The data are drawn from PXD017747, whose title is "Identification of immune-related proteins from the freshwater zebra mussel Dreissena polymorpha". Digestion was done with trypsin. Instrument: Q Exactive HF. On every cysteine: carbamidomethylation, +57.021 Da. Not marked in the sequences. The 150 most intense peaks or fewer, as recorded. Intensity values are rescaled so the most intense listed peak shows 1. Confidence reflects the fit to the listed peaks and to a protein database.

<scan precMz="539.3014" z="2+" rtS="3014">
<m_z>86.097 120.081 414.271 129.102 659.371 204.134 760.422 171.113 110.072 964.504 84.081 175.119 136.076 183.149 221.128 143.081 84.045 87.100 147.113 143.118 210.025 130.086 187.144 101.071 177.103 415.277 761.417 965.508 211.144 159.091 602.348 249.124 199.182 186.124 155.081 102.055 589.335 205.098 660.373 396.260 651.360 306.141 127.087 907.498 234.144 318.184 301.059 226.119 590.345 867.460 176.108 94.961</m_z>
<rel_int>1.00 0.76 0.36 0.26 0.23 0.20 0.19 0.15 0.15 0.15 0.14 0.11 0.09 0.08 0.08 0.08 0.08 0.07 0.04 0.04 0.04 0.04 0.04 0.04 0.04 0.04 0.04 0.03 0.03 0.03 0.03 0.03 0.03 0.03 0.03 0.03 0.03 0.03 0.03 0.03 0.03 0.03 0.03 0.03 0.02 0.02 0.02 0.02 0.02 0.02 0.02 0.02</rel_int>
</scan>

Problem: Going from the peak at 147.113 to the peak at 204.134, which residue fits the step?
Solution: A gap of 57.021 fits glycine (G), residue mass 57.021.

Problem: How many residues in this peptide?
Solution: Number of residues: 11.

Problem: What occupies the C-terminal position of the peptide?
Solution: Lysine, written K.

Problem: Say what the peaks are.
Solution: 147.113 -> y1 +K | 204.134 -> y2 +G | 414.271 -> y4 +PI | 602.348 -> y6 +ST | 659.371 -> y7 +G | 760.422 -> y8 +T | 907.498 -> y9 +F | 964.504 -> y10 +G | 171.113 -> b2 +IG | 318.184 -> b3 +F | 129.102 -> y1-H2O | 130.086 -> y1-NH3 | 186.124 -> y2-H2O | 396.260 -> y4-H2O | 143.118 -> a2 | 177.103 -> int. GF-CO | 183.149 -> int. PI-CO | 205.098 -> int. GF | 211.144 -> int. PI | 221.128 -> int. FT-CO | 249.124 -> int. FT | 84.081 -> immonium K-NH3 | 86.097 -> immonium L/I | 120.081 -> immonium F | 87.100 -> immonium L/I M+1 | 415.277 -> y4 M+1 | 660.373 -> y7 M+1 | 965.508 -> y10 M+1

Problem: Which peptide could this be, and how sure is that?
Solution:
1) IGFTGSTPIGK [very strong, 99%]

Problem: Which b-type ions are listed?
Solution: b2 and b3.

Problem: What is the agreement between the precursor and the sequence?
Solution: Calculated m/z: 539.3006; error: +1.5 ppm.